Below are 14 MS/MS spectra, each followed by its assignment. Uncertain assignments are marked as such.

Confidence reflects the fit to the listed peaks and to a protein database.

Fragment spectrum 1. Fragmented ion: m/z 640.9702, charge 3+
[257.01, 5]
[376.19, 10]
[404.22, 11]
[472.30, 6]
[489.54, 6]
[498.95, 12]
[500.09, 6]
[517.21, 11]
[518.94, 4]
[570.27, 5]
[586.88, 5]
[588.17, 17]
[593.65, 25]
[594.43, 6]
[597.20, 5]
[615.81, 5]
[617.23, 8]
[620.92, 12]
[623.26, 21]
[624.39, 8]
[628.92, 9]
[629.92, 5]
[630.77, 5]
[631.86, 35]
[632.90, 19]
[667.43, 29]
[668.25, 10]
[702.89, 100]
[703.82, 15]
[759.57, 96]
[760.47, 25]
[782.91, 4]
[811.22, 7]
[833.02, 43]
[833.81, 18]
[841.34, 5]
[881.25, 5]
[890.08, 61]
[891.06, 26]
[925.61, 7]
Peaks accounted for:
667.43,y11++
702.89,y12++ +A
759.57,y13++ +I
833.02,y14++ +F
890.08,y15++ +N
925.61,y16++ +A
257.01,b3 +AAN
404.22,b4 +F
517.21,b5 +I
588.17,b6 +A
570.27,b6-H2O
628.92,b12-H2O++
376.19,a4 or b7++
Candidate: AANFIAYDSSFSEDQKK
Chance of being right: 90%

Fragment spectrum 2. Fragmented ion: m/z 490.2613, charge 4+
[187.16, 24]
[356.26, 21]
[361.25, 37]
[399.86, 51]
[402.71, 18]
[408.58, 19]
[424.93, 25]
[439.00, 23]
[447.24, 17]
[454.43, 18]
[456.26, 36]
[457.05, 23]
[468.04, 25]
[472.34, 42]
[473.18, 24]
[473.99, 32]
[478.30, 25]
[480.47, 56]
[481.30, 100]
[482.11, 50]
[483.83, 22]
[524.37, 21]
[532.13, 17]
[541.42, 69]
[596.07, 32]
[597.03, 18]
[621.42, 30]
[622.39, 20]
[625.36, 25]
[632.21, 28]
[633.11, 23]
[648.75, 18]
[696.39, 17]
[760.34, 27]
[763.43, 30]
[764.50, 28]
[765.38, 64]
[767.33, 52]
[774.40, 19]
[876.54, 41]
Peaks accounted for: none
Candidate: no confident match

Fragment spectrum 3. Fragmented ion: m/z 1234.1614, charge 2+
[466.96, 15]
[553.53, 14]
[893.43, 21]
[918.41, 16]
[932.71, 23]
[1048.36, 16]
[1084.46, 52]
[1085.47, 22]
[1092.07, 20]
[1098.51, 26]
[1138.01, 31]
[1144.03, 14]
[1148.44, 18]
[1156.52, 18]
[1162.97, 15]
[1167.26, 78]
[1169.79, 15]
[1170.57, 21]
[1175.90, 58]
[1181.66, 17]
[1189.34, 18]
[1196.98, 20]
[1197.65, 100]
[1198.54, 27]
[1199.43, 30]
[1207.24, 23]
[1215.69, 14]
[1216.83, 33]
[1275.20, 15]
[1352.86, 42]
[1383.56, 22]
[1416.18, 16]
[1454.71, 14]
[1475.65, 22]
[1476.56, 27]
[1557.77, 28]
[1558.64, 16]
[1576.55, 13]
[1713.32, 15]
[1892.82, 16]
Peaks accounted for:
1084.46,y10
1197.65,y11 +L
1475.65,y13 +DY
1092.07,y20++
1156.52,y21++ +Q
893.43,b9
1383.56,b13
1892.82,b18
1557.77,y14-NH3
1085.47,y10 iso1
1198.54,y11 iso1
1558.64,y14-NH3 iso1
Candidate: GVQPLLDAVVDYLPSPLDLPAM[+15.9949]K
Chance of being right: 80%
Alternatives: anything else (20%)

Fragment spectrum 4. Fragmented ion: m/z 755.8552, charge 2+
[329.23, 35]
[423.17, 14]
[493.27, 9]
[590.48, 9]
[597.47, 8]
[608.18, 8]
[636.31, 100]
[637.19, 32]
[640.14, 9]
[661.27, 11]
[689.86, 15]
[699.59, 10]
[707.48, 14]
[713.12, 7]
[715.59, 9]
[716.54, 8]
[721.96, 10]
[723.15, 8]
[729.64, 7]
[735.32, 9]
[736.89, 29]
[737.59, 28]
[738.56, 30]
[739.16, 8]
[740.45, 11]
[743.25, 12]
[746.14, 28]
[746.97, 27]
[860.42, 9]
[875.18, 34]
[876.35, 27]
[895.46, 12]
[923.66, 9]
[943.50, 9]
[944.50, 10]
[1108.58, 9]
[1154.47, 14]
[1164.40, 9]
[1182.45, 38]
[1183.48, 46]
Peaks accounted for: none
Candidate: no peptide assigned

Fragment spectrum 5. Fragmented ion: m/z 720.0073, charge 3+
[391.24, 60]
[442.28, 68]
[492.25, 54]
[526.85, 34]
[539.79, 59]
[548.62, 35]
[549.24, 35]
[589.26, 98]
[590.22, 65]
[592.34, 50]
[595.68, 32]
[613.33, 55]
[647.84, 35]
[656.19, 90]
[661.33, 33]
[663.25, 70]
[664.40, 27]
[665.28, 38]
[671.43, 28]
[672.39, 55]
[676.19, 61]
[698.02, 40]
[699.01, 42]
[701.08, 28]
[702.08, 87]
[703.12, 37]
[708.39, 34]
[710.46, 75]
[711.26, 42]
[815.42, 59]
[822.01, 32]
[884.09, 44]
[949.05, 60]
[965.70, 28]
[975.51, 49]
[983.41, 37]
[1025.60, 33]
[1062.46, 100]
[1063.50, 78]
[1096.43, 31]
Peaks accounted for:
391.24,y3 +ESR
815.42,y7
975.51,y8 +C[+57.0215]
1062.46,y9 +S
983.41,b9
492.25,b9++
1096.43,b10 +I
549.24,b10++
592.34,b11++ +S
672.39,b12++ +C[+57.0215]
949.05,b17++
1063.50,y9 iso1
Candidate: HKDSDADITISC[+57.0215]VPIDESR
Chance of being right: 90%

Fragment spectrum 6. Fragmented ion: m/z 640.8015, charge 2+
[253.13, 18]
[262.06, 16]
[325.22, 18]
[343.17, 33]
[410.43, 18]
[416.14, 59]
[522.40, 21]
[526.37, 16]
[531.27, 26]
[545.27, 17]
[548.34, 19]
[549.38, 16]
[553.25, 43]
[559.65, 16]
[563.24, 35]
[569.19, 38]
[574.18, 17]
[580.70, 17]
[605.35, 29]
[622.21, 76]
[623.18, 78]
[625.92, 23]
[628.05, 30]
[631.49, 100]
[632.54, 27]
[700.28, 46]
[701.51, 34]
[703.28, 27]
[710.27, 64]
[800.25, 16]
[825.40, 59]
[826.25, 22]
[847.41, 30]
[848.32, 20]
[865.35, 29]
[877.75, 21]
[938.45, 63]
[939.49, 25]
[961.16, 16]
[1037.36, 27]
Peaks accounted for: none
Candidate: unknown

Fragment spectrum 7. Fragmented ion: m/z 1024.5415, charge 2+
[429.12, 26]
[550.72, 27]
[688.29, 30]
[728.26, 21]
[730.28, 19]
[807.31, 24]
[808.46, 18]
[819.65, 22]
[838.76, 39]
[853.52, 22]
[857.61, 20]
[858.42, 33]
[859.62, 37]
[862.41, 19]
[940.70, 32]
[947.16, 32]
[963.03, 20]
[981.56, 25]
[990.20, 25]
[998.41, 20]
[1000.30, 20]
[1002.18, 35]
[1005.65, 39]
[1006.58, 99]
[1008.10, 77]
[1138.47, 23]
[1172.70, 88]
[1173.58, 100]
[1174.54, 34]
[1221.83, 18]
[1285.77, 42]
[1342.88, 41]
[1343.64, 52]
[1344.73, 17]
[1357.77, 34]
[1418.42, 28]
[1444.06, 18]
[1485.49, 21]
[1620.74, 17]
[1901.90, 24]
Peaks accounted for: none
Candidate: not identified

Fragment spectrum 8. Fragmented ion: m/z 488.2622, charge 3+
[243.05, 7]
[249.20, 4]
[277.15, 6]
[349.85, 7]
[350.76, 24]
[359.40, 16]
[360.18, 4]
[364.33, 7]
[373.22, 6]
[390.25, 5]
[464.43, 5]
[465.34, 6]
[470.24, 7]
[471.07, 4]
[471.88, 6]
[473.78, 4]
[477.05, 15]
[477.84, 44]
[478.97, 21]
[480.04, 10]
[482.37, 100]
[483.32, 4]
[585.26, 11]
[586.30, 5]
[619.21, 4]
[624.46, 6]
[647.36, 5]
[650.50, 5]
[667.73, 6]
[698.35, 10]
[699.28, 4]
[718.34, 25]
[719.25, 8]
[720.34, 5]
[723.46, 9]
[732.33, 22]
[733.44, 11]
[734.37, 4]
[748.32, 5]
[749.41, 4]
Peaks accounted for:
359.40,y3 +LVK
647.36,y5 +QC[+57.0215]
718.34,y6 +A
373.22,b6++
482.37,precursor-H2O+++
719.25,y6 iso1
Candidate: QYKDPIAQC[+57.0215]LVK
Chance of being right: 60%
Alternatives: anything else (40%)

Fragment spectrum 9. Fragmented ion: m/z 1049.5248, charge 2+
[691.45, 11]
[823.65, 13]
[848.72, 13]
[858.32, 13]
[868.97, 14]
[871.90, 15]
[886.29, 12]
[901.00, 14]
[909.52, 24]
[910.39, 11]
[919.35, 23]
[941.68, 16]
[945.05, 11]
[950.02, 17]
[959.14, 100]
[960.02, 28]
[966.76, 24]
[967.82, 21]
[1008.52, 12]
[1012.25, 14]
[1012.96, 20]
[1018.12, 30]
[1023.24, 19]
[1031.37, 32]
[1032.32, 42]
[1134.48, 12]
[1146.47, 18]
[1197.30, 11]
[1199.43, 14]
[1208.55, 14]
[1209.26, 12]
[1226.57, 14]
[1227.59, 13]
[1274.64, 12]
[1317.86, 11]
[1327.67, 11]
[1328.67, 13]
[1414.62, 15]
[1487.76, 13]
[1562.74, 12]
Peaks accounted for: none
Candidate: unassigned

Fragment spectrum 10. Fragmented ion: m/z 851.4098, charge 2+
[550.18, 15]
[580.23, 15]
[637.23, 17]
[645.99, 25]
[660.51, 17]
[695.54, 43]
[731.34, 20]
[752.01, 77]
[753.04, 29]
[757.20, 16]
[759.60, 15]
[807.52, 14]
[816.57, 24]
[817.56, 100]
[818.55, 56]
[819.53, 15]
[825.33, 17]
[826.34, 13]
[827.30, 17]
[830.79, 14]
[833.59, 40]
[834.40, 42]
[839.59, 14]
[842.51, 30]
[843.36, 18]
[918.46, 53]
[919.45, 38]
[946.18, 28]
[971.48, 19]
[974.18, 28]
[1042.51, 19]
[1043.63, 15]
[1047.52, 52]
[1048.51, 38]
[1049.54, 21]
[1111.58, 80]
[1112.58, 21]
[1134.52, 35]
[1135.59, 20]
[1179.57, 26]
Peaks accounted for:
580.23,y5
1047.52,y9
1134.52,y10 +S
550.18,b5-H2O
637.23,b6-H2O
842.51,precursor-H2O++
1048.51,y9 iso1
1135.59,y10 iso1
Candidate: FGSEFSPELQASFQK
Chance of being right: 65%
Alternatives: anything else (35%)

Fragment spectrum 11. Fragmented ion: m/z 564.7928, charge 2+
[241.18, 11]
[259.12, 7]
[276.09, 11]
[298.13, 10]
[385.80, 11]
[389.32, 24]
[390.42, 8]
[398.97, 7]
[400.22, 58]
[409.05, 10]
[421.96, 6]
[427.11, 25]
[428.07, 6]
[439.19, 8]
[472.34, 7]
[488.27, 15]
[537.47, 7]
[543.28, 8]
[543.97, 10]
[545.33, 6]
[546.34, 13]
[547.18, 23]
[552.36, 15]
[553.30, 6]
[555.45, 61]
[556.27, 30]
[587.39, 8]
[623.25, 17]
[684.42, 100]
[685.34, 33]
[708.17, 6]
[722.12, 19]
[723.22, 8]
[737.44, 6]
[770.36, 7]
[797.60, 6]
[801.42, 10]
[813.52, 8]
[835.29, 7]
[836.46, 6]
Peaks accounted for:
276.09,y2 +EK
389.32,y3 +L
488.27,y4 +V
587.39,y5 +V
684.42,y6 +P
813.52,y7 +E
259.12,y2-NH3
298.13,b3-H2O
427.11,b4-H2O
623.25,b6-H2O
835.29,b8-H2O
555.45,precursor-H2O++
390.42,y3 iso1
428.07,b4-H2O iso1
685.34,y6 iso1
Candidate: EGEEPVVLEK
Chance of being right: 99%

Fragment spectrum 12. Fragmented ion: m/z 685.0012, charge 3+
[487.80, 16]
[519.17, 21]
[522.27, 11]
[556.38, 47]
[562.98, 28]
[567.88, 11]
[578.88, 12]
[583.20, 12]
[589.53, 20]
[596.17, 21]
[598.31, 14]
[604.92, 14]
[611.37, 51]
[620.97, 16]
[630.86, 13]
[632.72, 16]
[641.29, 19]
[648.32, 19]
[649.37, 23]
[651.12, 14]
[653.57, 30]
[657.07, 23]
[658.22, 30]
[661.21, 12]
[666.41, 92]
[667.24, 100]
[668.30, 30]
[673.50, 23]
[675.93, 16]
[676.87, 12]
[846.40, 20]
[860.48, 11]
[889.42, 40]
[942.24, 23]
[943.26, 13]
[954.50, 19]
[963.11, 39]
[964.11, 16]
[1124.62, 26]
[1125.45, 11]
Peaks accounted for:
846.40,y8
487.80,y9++ +K
556.38,y10++ +H
889.42,y16++
963.11,y17++ +F
942.24,b8
943.26,b8 iso1
Candidate: KFDEGYSDHKEITGEAVK
Chance of being right: 90%

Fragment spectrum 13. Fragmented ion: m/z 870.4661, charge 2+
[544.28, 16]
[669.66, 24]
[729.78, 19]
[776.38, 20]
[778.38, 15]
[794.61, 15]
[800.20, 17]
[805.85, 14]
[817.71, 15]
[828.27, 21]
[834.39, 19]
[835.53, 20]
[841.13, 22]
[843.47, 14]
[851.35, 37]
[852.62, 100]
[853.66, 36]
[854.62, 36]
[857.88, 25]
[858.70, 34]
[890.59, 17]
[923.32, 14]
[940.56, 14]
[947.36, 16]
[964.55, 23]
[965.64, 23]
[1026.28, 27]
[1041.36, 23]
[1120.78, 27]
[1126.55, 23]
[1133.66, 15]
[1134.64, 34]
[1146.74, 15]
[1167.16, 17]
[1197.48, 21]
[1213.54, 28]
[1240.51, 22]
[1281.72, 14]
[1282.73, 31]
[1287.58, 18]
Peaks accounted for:
794.61,y7
851.35,y8 +G
964.55,y9 +I
1134.64,y11 +GI
1281.72,y12 +F
805.85,y15++ +TEV
776.38,b7
834.39,y8-NH3
Candidate: ETEVFGIIGQLVGYSK
Chance of being right: 75%
Alternatives: anything else (25%)

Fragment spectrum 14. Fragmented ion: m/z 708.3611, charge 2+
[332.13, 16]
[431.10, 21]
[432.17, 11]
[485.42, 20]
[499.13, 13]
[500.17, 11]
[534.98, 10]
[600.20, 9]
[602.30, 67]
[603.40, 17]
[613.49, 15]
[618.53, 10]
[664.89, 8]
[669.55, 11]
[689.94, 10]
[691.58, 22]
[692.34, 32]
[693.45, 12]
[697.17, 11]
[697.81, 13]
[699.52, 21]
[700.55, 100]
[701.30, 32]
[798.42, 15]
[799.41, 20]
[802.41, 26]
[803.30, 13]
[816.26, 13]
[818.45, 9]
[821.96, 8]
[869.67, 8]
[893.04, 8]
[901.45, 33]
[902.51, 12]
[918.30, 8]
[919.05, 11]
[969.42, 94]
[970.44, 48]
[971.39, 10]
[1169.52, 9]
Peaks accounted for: none
Candidate: unassigned

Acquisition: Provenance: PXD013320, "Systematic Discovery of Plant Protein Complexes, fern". Material from Ceratopteris richardii was analysed. enzyme=trypsin. Tandem mass spectra were obtained on Orbitrap Fusion. Low-resolution MS/MS; allow 0.5 m/z on fragment masses.